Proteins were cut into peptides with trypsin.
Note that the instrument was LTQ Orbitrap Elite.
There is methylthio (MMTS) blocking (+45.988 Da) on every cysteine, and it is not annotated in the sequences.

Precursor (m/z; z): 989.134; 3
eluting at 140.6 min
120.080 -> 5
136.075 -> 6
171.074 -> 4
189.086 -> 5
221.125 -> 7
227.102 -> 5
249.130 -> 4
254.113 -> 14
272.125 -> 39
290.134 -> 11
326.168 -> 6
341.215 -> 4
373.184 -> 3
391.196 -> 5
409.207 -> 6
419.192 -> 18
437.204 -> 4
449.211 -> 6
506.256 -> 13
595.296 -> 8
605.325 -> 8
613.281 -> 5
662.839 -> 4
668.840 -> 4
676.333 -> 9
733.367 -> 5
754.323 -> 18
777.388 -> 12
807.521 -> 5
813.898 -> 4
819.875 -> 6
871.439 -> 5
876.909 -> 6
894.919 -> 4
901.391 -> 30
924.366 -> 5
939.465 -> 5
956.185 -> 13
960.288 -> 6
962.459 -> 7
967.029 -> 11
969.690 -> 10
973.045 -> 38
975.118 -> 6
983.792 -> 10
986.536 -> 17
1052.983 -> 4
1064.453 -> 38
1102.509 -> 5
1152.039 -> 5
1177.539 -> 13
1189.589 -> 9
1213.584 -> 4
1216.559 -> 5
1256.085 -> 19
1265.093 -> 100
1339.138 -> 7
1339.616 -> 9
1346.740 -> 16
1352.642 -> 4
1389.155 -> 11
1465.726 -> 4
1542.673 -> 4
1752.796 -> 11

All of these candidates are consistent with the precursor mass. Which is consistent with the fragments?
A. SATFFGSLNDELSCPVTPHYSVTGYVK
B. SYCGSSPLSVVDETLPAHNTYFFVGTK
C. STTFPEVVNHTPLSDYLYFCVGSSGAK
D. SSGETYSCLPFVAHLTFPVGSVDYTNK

C (STTFPEVVNHTPLSDYLYFCVGSSGAK). In terms of matched b and y ions, the counts are 0 for A, 3 for B, 20 for C and 1 for D.

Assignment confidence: 99%
Peak annotations: imm. F at 120.080; imm. Y at 136.075; b2-H2O+ at 171.074; b2+ at 189.086; internal-PE at 227.102; b3-H2O+ at 272.125; b3+ at 290.134; internal-PEV at 326.168; a4+ at 409.207; b4-H2O+ at 419.192; b4+ at 437.204; y6+ at 506.256; y7+ at 605.325; y8+ at 754.323; y16++ at 876.909; b16++ at 894.919; y9+ at 901.391; y19++ at 1052.983; y10+ at 1064.453; y20++ at 1102.509; y21++ at 1152.039; y11+ at 1177.539; b11+ at 1213.584; y22++ at 1216.559; y23-H2O++ at 1256.085; y23++ at 1265.093; y25++ at 1389.155; y14+ at 1542.673; y16+ at 1752.796